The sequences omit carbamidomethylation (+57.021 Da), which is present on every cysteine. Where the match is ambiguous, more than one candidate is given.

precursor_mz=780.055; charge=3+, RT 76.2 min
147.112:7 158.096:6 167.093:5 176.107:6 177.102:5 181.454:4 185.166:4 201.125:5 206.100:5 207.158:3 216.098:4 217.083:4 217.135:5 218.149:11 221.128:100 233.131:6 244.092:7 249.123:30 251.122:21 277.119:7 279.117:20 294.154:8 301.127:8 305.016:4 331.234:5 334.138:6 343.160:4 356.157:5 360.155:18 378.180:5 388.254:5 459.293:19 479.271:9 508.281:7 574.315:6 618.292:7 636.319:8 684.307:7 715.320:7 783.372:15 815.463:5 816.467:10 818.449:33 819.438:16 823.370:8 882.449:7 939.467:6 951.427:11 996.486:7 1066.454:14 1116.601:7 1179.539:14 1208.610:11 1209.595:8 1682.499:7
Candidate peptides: {"TFFEGGVVGHVGFADPFDAGLAK": 0.90}
Share of listed intensity explained: 49% | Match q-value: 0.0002 | From protein: S-methyl-5'-thioadenosine phosphorylase (MMYC01_200030, A0A150ASM9) | Position in protein: 127-149 | Measured neutral mass: 2337.143 Da | Termini: one end was not made by the enzyme | Stretches of unproven order: T1-F2, F3-V11, G12-D15, P16-F17
Fragment annotation: 147.112 y1 | 201.125 y2-NH3 | 218.149 y2 | 221.128 a2 | 244.092 EGG internal | 249.123 b2 | 277.119 FE internal | 294.154 VGH internal | 331.234 y3 | 334.138 FEG internal | 343.160 EGGV internal | 360.155 DPF internal | 378.180 b3-H2O | 388.254 y4 | 459.293 y5 | 574.315 y6 | 818.449 y8 | 1208.610 y12

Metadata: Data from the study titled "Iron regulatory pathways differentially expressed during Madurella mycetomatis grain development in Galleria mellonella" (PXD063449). Biological source: Madurella mycetomatis. Recorded for this sample: strain: MM55; material: mycelia; treatment: iron limitation; time: 7 days; medium: iron-deplete yeast nitrogen base with glucose and glutamine, pH 6.5; extract: SDS lysate, FASP tryptic digest. The proteins had been digested by trypsin. Instrument = Q Exactive; fragmentation = HCD.